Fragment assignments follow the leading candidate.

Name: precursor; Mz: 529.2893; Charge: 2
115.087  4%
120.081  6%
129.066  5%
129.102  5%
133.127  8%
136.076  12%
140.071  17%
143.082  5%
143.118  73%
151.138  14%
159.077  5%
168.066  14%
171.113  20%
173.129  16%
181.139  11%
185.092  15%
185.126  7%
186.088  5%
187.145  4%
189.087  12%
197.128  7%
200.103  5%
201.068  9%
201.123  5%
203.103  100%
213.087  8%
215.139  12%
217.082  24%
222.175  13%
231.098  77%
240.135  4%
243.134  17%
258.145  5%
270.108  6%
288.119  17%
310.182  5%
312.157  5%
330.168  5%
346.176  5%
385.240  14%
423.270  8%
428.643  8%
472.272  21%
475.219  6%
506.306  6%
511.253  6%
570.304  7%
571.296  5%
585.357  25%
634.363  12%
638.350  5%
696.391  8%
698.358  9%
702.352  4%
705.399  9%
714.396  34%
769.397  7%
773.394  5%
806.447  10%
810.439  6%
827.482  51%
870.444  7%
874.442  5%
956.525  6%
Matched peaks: 133.13 y1-H2O, 136.08 immonium Y, 151.14 y1, 173.13 int(LS-CO), 201.12 int(LS), 203.10 a2, 213.09 b2-H2O, 215.14 int(EI-CO), 222.18 y2, 231.10 b2, 243.13 int(EI), 312.16 int(ELS-H2O), 330.17 int(ELS), 385.24 y3, 472.27 y4, 585.36 y5, 696.39 y6-H2O, 714.40 y6, 827.48 y7, 956.53 y8
Candidate sequences:
#1 TEIELSYAK(+4) (99%)
Modified residues: a SILAC label on K9
Theoretical neutral mass: 1056.5641 Da
Mass error: -0.0 ppm
Bond coverage: 8 of 8
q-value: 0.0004
From protein: Formin-binding protein 1 (FNBP1, Q96RU3)
Residues: 36-44
Species: Homo sapiens
Observed mass: 1056.564 Da
Stretches of unproven order: none

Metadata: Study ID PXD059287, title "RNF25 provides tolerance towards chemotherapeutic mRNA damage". Sample: Homo sapiens. Experimental condition: strain: HAP1; material: cells; dose: 5 µM; time: 4 hours; extract: diGly (ubiquitin remnant) peptide enrichment. The peptides come from proteins digested with trypsin. Fragmentation: HCD; instrument: Q Exactive Plus.